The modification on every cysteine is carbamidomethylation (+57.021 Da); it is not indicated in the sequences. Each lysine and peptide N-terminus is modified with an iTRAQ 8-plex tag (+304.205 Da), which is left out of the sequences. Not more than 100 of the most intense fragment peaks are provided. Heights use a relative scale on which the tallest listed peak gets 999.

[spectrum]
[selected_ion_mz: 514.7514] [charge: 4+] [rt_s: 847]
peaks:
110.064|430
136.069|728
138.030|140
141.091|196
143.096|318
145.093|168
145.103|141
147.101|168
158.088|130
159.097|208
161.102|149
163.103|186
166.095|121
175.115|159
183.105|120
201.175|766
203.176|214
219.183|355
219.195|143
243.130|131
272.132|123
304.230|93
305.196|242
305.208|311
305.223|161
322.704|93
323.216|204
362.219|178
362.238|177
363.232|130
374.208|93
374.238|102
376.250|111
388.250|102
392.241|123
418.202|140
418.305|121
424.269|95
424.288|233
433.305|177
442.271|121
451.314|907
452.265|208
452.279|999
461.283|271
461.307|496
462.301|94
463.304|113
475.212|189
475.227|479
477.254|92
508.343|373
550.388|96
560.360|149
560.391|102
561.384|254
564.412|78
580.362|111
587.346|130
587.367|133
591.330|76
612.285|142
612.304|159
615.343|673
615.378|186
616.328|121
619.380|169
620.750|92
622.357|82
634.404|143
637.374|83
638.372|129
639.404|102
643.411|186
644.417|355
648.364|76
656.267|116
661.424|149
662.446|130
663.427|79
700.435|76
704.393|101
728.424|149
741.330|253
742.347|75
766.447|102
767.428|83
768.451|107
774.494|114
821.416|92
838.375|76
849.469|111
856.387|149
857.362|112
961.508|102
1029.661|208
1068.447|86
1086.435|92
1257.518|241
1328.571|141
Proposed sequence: FYIAGNTEDEHGEGGR
Confidence: very strong, 99%
Molecular formula: C81[13C]7H130N25[15N]O31 | Monoisotopic mass: 2054.9601 Da | Precursor mass error: +8.0 ppm | Cleavages seen: 9 of 15 | Residues the ladder does not order: G5-N6, T7-D9, E13-R16
Identified fragments: {"418.202": "y4", "475.227": "y5", "612.285": "y6", "741.330": "y7", "1086.435": "y10", "1257.518": "y12", "1328.571": "y13", "452.279": "b1", "615.343": "b2", "728.424": "b3", "272.132": "y3-NH3", "1068.447": "y10-H2O", "620.750": "y12-NH3++", "656.267": "y13-NH3++", "424.288": "a1", "587.346": "a2", "700.435": "a3"}

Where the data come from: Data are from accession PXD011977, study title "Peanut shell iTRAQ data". Taxon: Arachis hypogaea. Recorded for this sample: run type: fraction series; material: shell; extract: high-pH reversed-phase peptide fraction; itraq channels: mixed treatment conditions. Digestion protease: trypsin. Which instrument? TripleTOF 5600.